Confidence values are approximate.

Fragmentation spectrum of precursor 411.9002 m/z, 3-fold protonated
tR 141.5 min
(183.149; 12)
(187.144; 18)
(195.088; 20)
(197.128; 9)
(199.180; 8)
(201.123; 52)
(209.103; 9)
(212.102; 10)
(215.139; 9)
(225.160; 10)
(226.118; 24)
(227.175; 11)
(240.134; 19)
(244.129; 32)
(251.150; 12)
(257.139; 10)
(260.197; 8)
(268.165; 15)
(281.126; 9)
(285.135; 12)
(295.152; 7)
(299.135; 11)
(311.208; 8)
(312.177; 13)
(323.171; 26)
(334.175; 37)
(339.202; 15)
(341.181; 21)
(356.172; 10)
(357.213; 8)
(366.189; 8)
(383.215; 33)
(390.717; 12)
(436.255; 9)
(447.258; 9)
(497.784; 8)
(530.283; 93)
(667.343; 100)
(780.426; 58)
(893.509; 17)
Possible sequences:
1. PAATILHFAHR - 0.99
Modifications: none
Chemical formula: C57H88N18O13
Calculated monoisotopic mass: 1232.6778 Da
Precursor mass error: +0.8 ppm
Share of listed intensity explained: 79%
Backbone bonds with an ion: 7 of 10
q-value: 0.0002
Organism: Chlorobaculum tepidum
Specificity: one end was not made by the enzyme
Residues whose order the peaks leave open: P1-A3, H10-R11
Annotated peaks:
ion	m/z
y_2	312.177
y_3	383.215
y_4	530.283
y_5	667.343
y_5 2+	334.175
y_6	780.426
y_6 2+	390.717
y_7	893.509
y_7 2+	447.258
y_8 2+	497.784
b_3	240.134
b_4	341.181
y_2-NH3	295.152
y_3-NH3	366.189
b_4-H2O	323.171
b_5-H2O	436.255
internal-TI-CO	187.144
internal-TI-H2O	197.128
internal-IL-CO	199.180
internal-AH	209.103
internal-TI	215.139
internal-AAT-H2O	226.118
internal-IL	227.175
internal-AAT	244.129
internal-LH	251.150
internal-HF-CO	257.139
internal-HF	285.135
internal-HFA	356.172
internal-AATI	357.213

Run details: Material from Chlorobaculum tepidum TLS was analysed. Recorded for this sample: material: whole cell lysate; time: 40 hours post incubation. Protease used: trypsin. Fragmentation method: HCD.